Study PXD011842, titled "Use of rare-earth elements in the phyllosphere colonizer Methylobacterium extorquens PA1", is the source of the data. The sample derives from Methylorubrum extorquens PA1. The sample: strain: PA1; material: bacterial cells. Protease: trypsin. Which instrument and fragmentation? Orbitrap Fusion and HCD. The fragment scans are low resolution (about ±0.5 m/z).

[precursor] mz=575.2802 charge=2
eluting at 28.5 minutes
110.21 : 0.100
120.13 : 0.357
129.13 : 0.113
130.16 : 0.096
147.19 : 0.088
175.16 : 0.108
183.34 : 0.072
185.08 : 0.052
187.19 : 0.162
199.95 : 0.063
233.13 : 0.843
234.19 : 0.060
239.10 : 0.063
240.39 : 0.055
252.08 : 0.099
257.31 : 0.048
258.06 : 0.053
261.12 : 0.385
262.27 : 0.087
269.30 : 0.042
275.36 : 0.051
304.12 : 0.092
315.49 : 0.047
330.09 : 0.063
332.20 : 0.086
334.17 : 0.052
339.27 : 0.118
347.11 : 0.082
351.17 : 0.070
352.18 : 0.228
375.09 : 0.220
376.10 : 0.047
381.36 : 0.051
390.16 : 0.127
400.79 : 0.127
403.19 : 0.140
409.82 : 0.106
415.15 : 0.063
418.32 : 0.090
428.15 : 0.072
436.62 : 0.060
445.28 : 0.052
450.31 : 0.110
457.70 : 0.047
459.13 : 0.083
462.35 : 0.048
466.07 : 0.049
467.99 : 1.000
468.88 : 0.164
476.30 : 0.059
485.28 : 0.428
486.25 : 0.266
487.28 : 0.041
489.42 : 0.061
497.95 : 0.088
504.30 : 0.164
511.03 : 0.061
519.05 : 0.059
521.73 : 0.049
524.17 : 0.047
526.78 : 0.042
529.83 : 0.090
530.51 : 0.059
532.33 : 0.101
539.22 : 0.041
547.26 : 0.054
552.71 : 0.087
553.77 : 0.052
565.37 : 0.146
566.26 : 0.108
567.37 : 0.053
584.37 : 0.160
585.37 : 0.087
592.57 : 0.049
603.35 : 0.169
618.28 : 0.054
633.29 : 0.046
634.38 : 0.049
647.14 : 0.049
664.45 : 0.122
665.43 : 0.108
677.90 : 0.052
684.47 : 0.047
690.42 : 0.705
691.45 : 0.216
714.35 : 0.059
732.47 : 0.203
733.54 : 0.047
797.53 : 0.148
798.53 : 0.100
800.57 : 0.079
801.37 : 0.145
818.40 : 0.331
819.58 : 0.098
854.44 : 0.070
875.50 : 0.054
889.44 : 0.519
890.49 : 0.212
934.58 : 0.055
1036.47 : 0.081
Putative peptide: LFAQGEEAER - confident, 99%
Mods: none; Formula: C49H76N14O18; From protein: Histidinol-phosphatase (Mchl_5019, B7KTZ3); Location: 167-176; Species: Methylorubrum extorquens; Neutral mass: 1148.546 Da; Stretches of unproven order: none
Annotated peaks:
233.13 a2
690.42 y6
889.44 y8
261.12 b2
120.13 immonium F
818.40 y7
375.09 y3
691.45 y6 iso1
890.49 y8 iso1
504.30 y4
801.37 y7-NH3
175.16 y1
409.82 y7²⁺
819.58 y7 iso1
304.12 y2
332.20 b3
1036.47 y9
376.10 y3 iso1
633.29 y5